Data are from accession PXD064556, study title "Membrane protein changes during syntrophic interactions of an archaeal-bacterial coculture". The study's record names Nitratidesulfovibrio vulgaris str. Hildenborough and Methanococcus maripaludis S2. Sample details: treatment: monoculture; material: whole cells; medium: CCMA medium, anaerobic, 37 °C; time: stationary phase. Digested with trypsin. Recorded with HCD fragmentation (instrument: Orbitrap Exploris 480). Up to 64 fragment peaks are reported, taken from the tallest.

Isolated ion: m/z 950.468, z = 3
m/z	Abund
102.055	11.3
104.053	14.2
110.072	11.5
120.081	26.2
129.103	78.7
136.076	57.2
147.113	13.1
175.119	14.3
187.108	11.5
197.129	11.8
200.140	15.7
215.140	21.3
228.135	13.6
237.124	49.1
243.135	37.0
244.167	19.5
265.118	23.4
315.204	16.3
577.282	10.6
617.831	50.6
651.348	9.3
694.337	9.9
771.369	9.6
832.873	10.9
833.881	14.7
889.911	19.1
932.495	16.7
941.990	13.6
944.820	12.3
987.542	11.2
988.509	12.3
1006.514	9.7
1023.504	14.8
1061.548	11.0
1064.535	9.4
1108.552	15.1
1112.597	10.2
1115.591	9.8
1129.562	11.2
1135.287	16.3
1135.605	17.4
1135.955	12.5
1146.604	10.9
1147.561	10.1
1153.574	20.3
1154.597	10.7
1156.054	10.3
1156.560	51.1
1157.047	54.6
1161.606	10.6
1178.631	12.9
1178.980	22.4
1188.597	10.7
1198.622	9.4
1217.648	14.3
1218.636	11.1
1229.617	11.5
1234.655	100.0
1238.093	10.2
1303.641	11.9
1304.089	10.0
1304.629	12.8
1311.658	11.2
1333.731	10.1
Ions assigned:
y(1) +K: 147.113
y(10): 1234.655
y(10)^2+: 617.831
y(11) +V: 1333.731
y(20)^2+: 1188.597
b(2) +SV: 187.108
b(11): 1153.574
b(11)^2+: 577.282
b(13)^2+ +YA: 694.337
y(1)-18: 129.103
y(16)-18^2+: 941.990
b(21)-18^2+: 1157.047
imm(E): 102.055
imm(M): 104.053
imm(F): 120.081
imm(Y): 136.076
Call: SVSSIM(ox)KEAGFYAEVPEDLFNLMKK
Estimated confidence: 0.90
Next best: none in contention
PTMs: oxidation on M6
Calculated monoisotopic mass: 2848.4027 Da
Intensity explained: 40%
Bonds covered: 7 of 24
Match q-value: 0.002
Neutral mass: 2848.382 Da
Order not shown by the fragments: S1-V2, S3-I5, M6-F11, Y12-A13, P16-K24